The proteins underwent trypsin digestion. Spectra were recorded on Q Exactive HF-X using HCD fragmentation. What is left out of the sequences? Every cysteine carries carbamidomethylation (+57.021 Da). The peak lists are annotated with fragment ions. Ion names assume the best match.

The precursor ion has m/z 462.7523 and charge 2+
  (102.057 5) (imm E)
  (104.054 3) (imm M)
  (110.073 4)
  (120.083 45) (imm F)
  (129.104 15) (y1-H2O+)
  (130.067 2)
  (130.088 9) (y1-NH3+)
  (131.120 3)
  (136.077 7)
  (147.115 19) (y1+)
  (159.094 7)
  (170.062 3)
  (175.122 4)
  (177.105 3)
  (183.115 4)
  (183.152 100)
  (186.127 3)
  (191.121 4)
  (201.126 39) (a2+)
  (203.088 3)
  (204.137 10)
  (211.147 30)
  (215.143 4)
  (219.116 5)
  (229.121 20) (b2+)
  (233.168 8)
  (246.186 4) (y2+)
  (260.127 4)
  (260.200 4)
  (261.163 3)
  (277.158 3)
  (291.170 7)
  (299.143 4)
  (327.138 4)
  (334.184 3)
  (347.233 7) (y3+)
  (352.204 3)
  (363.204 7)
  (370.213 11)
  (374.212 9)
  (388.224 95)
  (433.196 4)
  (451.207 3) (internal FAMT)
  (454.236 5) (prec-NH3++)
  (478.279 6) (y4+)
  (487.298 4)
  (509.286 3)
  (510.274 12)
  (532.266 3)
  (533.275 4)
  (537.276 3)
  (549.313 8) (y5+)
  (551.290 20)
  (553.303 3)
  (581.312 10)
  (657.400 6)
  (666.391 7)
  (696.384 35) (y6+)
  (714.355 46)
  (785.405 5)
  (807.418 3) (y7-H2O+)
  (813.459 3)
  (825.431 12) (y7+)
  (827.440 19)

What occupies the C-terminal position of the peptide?
Lysine, written K.

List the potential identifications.
VEFAMTVK
Posterior probability: 99%

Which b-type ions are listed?
b2.

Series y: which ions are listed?
y1, y2, y3, y4, y5, y6 and y7.